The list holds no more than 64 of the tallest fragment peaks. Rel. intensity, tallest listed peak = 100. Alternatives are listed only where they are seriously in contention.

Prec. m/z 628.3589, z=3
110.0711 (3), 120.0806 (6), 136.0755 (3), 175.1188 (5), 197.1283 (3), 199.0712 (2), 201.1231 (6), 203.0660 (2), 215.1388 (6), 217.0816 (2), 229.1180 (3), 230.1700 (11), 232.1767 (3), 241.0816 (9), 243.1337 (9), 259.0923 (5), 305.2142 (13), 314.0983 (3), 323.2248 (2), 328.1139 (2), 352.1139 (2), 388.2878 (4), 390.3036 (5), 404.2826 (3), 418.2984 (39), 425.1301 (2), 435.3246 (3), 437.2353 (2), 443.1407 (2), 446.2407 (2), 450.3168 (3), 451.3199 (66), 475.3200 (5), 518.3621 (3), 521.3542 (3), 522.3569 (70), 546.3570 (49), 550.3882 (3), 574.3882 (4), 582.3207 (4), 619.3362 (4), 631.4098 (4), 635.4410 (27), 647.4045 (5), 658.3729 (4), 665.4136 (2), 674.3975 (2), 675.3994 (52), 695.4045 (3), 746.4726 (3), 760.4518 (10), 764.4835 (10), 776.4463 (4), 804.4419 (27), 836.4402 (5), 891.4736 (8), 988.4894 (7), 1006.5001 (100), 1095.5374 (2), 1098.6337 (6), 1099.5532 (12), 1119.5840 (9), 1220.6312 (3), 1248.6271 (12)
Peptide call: (tmtpro)-LQEESDLELAK(tmtpro) 99%
PTMs: a TMTpro tag on the N-terminus and a TMTpro tag on K11 | Molecular formula: C70[13C]14H141N15[15N]4O28 | Mass error: +0.2 ppm | Bond coverage: 10 of 10 | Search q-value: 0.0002
Ion assignments:
199.0712 → int. ES-H2O
201.1231 → int. DL-CO
203.0660 → int. SD
215.1388 → int. LE-CO
217.0816 → int. ES
229.1180 → int. DL
241.0816 → int. EE-H2O
243.1337 → int. LE
259.0923 → int. EE
305.2142 → whole tag
390.3036 → a1
418.2984 → b1
451.3199 → y1
518.3621 → a2
522.3569 → y2
546.3570 → b2
635.4410 → y3
647.4045 → a3
658.3729 → b3-NH3
675.3994 → b3
746.4726 → y4-H2O
764.4835 → y4
776.4463 → a4
804.4419 → b4
891.4736 → b5
988.4894 → b6-H2O
1006.5001 → b6
1119.5840 → b7
1220.6312 → a8
1248.6271 → b8

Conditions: This sample is of Mus musculus origin. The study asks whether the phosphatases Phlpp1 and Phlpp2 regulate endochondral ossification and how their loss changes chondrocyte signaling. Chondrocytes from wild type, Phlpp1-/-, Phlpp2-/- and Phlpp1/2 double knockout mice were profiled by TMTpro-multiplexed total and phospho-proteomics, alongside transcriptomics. Sample details: material: chondrocytes; extract: total protein (unenriched); fraction: 07. Digestion was done with trypsin. What were the spectra measured on? Orbitrap Fusion Lumos.